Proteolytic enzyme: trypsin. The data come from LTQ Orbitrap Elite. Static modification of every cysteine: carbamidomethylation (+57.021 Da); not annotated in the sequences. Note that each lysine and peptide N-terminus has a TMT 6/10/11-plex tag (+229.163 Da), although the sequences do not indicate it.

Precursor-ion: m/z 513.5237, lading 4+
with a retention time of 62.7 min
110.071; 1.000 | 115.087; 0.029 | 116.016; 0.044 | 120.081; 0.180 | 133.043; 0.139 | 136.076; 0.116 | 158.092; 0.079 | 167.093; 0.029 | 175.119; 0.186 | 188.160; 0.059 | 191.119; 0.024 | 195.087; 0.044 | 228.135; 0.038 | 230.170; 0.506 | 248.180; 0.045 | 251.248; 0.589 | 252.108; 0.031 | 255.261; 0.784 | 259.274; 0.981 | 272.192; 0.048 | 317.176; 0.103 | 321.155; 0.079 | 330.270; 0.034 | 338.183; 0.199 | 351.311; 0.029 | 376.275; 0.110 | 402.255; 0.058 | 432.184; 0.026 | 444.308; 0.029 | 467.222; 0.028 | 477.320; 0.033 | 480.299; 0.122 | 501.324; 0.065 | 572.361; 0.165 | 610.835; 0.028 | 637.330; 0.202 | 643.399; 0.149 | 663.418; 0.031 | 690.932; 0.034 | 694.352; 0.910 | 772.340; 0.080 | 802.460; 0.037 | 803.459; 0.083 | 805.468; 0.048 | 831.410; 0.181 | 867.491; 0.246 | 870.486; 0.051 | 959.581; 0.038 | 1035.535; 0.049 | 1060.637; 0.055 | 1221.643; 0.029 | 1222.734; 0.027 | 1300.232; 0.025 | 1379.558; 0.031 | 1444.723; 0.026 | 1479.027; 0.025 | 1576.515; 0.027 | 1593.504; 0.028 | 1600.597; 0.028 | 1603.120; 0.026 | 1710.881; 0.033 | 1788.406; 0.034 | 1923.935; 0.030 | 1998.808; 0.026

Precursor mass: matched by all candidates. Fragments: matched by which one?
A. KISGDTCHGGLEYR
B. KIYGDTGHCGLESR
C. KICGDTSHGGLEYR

Best fit: A

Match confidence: confident
Fragment annotation: imm(H) at 110.071, imm(C(cam)) at 133.043, imm(Y) at 136.076, y1-NH3+ at 158.092, y1+ at 175.119, int GGL at 228.135, tag ion at 230.170, int HGG at 252.108, y2-NH3+ at 321.155, y2+ at 338.183, y3+ at 467.222, b5++ at 480.299, b7++ at 610.835, y5+ at 637.330, y6+ at 694.352, y7+ at 831.410, b6+ at 1060.637